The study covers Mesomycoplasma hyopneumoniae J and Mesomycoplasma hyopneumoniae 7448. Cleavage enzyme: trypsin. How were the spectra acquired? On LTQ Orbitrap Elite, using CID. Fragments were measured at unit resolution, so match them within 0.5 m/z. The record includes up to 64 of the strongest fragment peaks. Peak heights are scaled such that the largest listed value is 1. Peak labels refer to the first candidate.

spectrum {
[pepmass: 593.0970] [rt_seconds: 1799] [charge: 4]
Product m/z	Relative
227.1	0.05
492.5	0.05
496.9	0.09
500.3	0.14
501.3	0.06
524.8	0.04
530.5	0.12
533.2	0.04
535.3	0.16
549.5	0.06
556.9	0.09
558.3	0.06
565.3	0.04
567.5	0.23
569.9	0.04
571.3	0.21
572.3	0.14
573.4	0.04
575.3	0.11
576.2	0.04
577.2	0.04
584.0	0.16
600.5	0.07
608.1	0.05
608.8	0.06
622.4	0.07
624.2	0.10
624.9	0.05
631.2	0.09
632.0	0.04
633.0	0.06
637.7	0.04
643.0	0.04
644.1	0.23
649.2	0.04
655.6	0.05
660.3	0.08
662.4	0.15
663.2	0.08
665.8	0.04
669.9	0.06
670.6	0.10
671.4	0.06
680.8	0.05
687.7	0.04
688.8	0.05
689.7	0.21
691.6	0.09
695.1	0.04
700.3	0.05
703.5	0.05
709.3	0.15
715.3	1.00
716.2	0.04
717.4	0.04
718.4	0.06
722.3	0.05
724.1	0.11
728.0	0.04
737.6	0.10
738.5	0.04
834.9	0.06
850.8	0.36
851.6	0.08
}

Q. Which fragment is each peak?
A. 500.3 is y4, 571.3 is y5 +A, 670.6 is y6 +V, 496.9 is y9^2 +PPQ, 715.3 is y20^3, 227.1 is b2 +LI, 689.7 is b13^2, 850.8 is b16^2 +PPQ, 567.5 is b11-H2O^2 or b16^3, 662.4 is b7-NH3 or b19^3, 501.3 is y4 iso1

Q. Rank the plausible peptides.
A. LIGAKPVNDDKILPPQVADLPR, probability 99%

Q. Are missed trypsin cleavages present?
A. The enzyme failed to cut after K11, giving a count of 1.

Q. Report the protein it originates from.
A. Putative p76 membrane protein (MHJ_0494, Q4A9J1, Mesomycoplasma hyopneumoniae), residues 1232 to 1253.

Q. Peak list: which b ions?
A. b2, b13 and b16.

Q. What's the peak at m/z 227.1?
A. The signal at m/z 227.1 is annotated b2: the first 2 residues (LI), charge 1+.